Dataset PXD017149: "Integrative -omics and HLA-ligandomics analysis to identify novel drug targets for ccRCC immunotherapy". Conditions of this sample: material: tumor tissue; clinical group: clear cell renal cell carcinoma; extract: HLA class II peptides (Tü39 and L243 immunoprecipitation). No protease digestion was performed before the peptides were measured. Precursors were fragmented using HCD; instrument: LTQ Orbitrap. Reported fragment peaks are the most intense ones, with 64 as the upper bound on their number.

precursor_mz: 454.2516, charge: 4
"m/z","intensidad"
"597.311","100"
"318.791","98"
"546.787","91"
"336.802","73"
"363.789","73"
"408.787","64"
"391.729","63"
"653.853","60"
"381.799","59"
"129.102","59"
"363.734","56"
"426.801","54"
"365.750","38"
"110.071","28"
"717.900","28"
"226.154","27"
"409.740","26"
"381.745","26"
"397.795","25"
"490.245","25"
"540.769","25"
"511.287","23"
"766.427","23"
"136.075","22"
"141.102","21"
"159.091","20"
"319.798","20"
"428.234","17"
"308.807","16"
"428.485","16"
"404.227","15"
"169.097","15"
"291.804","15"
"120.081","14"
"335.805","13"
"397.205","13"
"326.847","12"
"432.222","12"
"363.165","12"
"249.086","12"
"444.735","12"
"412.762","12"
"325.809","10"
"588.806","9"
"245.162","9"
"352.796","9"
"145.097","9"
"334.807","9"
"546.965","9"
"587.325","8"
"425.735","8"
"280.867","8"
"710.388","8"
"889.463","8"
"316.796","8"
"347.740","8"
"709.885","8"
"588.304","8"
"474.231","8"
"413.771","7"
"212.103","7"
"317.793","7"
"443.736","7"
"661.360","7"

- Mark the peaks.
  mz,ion
136.075,Y immonium
159.091,W immonium
212.103,b2
363.165,b4-17
511.287,y12(3+)
546.787,y8(2+)
587.325,y5
588.304,y9-18(2+)
588.806,y9-18(2+) M+1
597.311,y9(2+)
653.853,y10(2+)
717.900,y11(2+)
766.427,y12(2+)
889.463,y7-17

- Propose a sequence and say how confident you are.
  NPAPKITWYRNGQRL
ID confidence: 99%

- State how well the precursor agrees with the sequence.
  Error in ppm: +1.4 (calculated m/z 454.2510).

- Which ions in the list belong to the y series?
  y5, y8, y9, y10, y11 and y12.